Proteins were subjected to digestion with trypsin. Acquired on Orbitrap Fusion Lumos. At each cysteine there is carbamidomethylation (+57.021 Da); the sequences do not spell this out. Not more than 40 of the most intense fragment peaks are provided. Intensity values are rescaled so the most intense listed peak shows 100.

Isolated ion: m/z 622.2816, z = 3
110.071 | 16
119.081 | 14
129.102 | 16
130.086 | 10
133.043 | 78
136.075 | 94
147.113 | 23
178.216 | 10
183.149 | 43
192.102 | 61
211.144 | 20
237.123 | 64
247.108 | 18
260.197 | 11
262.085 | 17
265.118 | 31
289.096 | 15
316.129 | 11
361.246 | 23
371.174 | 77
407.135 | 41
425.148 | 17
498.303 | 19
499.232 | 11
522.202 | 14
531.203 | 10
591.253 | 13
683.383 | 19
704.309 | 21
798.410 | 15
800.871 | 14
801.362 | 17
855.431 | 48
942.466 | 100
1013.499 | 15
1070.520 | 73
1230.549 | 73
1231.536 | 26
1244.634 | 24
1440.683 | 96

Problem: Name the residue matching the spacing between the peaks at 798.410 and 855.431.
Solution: Taking the difference yields 57.021, in agreement with glycine (G), residue mass 57.021.

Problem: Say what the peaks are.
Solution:
147.113	y1
260.197	y2
361.246	y3
498.303	y4
683.383	y6
798.410	y7
855.431	y8
942.466	y9
1013.499	y10
1070.520	y11
1230.549	y12
1440.683	y14
800.871	y15^2
265.118	b2
425.148	b3
522.202	b4
129.102	y1-H2O
130.086	y1-NH3
247.108	b2-H2O
407.135	b3-H2O
237.123	a2
183.149	PL-CO internal
211.144	PL internal
262.085	TC internal
289.096	CGA internal
371.174	CPL internal
499.232	PLCGA internal
531.203	CPLC internal
110.071	H immonium
133.043	C(cam) immonium
136.075	Y immonium

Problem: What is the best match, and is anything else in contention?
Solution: YTCPLCGASGDNAHTIK (confidence 0.99)

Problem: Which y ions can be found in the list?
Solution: y1, y2, y3, y4, y6, y7, y8, y9, y10, y11, y12, y14 and y15.

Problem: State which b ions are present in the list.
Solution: b2, b3 and b4.

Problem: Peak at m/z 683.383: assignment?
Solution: m/z 683.383 is y6: the last 6 residues (NAHTIK), charge 1+.

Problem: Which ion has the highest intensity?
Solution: That's y9 at m/z 942.466, in other words the last 9 residues (SGDNAHTIK), charge 1+.